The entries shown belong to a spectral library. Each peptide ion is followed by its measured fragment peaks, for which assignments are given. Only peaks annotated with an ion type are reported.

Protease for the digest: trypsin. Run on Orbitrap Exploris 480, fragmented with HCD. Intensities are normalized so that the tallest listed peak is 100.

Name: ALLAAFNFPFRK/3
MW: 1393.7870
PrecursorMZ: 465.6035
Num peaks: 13
120.079 56 imm. F
157.132 100 a2
185.127 61 b2
256.164 19 internal-LAA
262.116 15 internal-FN
478.258 13 y7++
513.778 18 y8++
547.332 50 y4
549.294 24 y9++
694.391 24 y5
808.439 36 y6
955.504 16 y7
1026.555 15 y8
Probability: 99%

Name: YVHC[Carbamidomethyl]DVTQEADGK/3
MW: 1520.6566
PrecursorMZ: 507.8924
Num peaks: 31
129.101 51 y1-H2O
136.075 79 imm. Y
147.111 17 y1
186.123 19 y2-H2O
187.106 12 y2-NH3
204.133 100 y2
212.101 8 internal-TQ-H2O
230.112 25 internal-TQ
235.143 31 a2
315.145 18 y6-H2O++
319.159 38 y3
338.130 49 b5++
366.159 15 y7-NH3++
390.196 51 y4
400.197 30 b3
413.121 57 internal-HC[Carbamidomethyl]D
429.180 13 b7-H2O++
438.188 16 b7++
501.224 29 y5-H2O
512.187 30 internal-VHC[Carbamidomethyl]D
519.237 89 y5
560.226 12 b4
629.281 25 y6-H2O
630.269 79 y11++
647.290 44 y6
675.250 99 b5
746.326 21 a6
748.338 46 y7
774.317 58 b6
857.351 26 b7-H2O
875.359 9 b7
Probability: 99%

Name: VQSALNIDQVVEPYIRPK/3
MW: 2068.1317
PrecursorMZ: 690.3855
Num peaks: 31
129.101 24 y1-H2O
136.075 23 imm. Y
157.133 8 internal-AL-CO
185.128 6 internal-AL
200.137 12 a2
211.106 24 b2-NH3
228.132 65 b2
244.091 9 internal-DQ
244.163 8 y2
299.169 9 internal-ALN
315.164 6 b3
368.185 7 b4-H2O
386.199 17 b4
387.234 17 y6++
400.265 10 y3
442.745 12 y7-H2O++
456.240 6 internal-LNID
471.217 7 internal-NIDQ
613.329 8 b6
726.412 7 b7
773.461 100 y6
785.936 9 y13++
841.448 10 b8
884.479 8 y7-H2O
902.504 45 y7
921.501 38 y16++
969.488 10 b9
1001.571 58 y8
1100.636 23 y9
1343.723 19 y11
1456.808 8 y12
Probability: 99%

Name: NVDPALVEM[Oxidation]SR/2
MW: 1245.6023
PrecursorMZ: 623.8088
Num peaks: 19
141.102 12 internal-PA-CO
169.096 19 internal-PA
175.118 8 y1
186.122 100 a2
197.091 7 b2-NH3
214.117 50 b2
282.181 10 internal-PAL
284.123 10 internal-DPA
312.118 11 b3-NH3
329.143 16 b3
397.207 7 internal-DPAL
459.733 26 y8++
538.225 15 y4
637.291 36 y5
750.375 18 y6
821.405 16 y7
854.465 43 y8-CH4SO
918.466 84 y8
1033.496 38 y9
Probability: 99%